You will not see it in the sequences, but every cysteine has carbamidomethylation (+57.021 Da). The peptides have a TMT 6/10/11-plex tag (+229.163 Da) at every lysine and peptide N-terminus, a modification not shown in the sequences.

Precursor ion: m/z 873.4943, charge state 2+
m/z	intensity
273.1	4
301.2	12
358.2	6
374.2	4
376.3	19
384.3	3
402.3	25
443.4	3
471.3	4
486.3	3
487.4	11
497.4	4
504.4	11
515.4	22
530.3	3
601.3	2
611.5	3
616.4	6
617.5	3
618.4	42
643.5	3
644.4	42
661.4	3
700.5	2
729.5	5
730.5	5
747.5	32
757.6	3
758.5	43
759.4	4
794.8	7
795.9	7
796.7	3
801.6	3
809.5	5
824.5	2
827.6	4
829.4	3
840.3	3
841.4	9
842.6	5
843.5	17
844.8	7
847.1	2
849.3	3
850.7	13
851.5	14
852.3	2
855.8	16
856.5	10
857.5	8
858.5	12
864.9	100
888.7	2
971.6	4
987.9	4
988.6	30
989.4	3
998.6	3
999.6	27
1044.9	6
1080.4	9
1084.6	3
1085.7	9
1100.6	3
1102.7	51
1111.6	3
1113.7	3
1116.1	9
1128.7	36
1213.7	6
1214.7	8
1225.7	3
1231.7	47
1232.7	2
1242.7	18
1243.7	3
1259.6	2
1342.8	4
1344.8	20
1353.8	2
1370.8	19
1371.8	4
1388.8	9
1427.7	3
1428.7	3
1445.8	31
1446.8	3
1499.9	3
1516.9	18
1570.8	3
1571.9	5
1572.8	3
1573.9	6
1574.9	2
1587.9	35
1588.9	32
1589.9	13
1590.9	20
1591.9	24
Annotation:
* 376.3 = y1+ +K
* 504.4 = y2+ +Q
* 618.4 = y3+ +N
* 747.5 = y4+ +E
* 988.6 = y6+ +LQ
* 1102.7 = y7+ +N
* 1231.7 = y8+ +E
* 1344.8 = y9+ +I
* 1445.8 = y10+ +T
* 301.2 = b1+ +A
* 402.3 = b2+ +T
* 515.4 = b3+ +I
* 644.4 = b4+ +E
* 758.5 = b5+ +N
* 999.6 = b7+ +LQ
* 1128.7 = b8+ +E
* 1242.7 = b9+ +N
* 1370.8 = b10+ +Q
* 358.2 = y1-H2O+
* 601.3 = y3-NH3+
* 729.5 = y4-H2O+
* 858.5 = y5-NH3+
* 1084.6 = y7-H2O+
* 1085.7 = y7-NH3+
* 1213.7 = y8-H2O+
* 1427.7 = y10-H2O+
* 1428.7 = y10-NH3+
* 384.3 = b2-H2O+
* 497.4 = b3-H2O+
* 1111.6 = b8-NH3+
* 1225.7 = b9-NH3+
* 1353.8 = b10-NH3+
* 374.2 = a2+
* 843.5 = a6+
* 1100.6 = a8+
* 1342.8 = a10+
* 487.4 = a3+ or y2-NH3+
* 1214.7 = y8-NH3+ or a9+
* 864.9 = parent-H2O++
* 759.4 = b5+ 13C
* 989.4 = y6+ 13C
* 1232.7 = y8+ 13C
* 1243.7 = b9+ 13C
* 1371.8 = b10+ 13C
* 1446.8 = y10+ 13C
Best hit: ATIENLQENQK (prob. 99%)
Mods: only the fixed ones
Elemental formula: C69[13C]8H130N18[15N]2O25
Calculated mass: 1744.9725 Da
Explained intensity: 66%
From protein: Pericentrin (PCNT, O95613)
Residues: 1719-1729
Protein's organism: Homo sapiens
Precursor neutral mass: 1744.974 Da

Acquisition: Derived from Homo sapiens. The protease here was trypsin. Tandem mass spectra were obtained on Orbitrap Fusion Lumos by means of CID fragmentation. Fragment masses are of low resolution, good to about 0.5 m/z.